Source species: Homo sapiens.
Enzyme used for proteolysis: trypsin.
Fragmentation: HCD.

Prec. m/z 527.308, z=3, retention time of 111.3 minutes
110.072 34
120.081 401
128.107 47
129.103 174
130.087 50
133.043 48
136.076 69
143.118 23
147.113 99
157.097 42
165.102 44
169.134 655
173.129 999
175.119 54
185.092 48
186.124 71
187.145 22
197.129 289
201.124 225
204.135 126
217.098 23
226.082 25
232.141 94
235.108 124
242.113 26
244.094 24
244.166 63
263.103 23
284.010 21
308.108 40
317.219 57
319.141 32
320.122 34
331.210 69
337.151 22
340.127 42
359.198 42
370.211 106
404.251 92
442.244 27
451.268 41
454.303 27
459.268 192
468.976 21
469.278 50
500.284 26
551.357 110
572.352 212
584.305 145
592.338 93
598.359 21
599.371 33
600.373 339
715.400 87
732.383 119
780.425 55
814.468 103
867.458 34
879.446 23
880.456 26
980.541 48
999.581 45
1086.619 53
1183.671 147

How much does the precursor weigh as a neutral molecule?
That works out to 1578.902 Da: (m/z − 1.00728) × 3.

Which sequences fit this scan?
{"TVPVPSGKVDPVSLGK": "99%"}

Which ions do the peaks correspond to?
173.129 (a2), 600.373 (y6), 201.124 (b2), 129.103 (y1-H2O), 1183.671 (y12), 584.305 (int. PSGKVD), 204.135 (y2), 370.211 (int. PSGK), 814.468 (y8), 147.113 (y1), 592.338 (y12++), 404.251 (y4), 715.400 (y7), 186.124 (y2-H2O), 317.219 (y3), 1086.619 (y11), 130.087 (y1-NH3), 469.278 (int. PSGKV), 980.541 (b10), 999.581 (y10), 242.113 (int. PSG)